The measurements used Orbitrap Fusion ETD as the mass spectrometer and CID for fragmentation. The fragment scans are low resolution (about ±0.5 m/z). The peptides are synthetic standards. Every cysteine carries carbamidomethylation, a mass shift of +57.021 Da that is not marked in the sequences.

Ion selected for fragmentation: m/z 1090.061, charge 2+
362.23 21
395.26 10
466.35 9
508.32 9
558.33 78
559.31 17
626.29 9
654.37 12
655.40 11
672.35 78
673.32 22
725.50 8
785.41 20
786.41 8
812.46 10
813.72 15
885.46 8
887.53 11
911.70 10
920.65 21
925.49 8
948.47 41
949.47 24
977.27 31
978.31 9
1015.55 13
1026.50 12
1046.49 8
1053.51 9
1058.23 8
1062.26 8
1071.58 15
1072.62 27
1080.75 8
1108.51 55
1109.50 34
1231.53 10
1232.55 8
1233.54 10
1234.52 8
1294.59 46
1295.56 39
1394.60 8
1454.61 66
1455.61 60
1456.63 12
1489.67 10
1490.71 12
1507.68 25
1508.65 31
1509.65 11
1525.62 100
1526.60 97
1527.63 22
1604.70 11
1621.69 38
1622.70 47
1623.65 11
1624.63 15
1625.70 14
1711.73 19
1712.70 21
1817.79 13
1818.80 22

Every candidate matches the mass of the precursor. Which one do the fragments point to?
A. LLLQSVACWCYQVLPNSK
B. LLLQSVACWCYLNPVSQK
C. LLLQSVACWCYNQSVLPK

Choose B, LLLQSVACWCYLNPVSQK. Matches among the b and y ions: 19 for A, 23 for B and 18 for C.

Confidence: confident
Fragment matches: [(362.23, "y3 +SQK"), (558.33, "y5 +PV"), (672.35, "y6 +N"), (785.41, "y7 +L"), (948.47, "y8 +Y"), (1108.51, "y9 +C"), (1294.59, "y10 +W"), (1454.61, "y11 +C"), (1525.62, "y12 +A"), (1624.63, "y13 +V"), (1711.73, "y14 +S"), (920.65, "y15++ +Q"), (977.27, "y16++ +L"), (654.37, "b6"), (725.50, "b7 +A"), (885.46, "b8 +C"), (1071.58, "b9 +W"), (1231.53, "b10 +C"), (1394.60, "b11 +Y"), (1507.68, "b12 +L"), (1621.69, "b13 +N"), (1817.79, "b15 +PV"), (1508.65, "y12-NH3"), (1053.51, "b9-H2O"), (1489.67, "b12-H2O"), (1490.71, "b12-NH3"), (1604.70, "b13-NH3"), (626.29, "a6"), (559.31, "y5 isotope"), (673.32, "y6 isotope"), (786.41, "y7 isotope"), (949.47, "y8 isotope"), (1109.50, "y9 isotope"), (1232.55, "b10 isotope"), (1295.56, "y10 isotope"), (1455.61, "y11 isotope"), (1509.65, "y12-NH3 isotope"), (1526.60, "y12 isotope"), (1622.70, "b13 isotope"), (1625.70, "y13 isotope"), (1712.70, "y14 isotope")]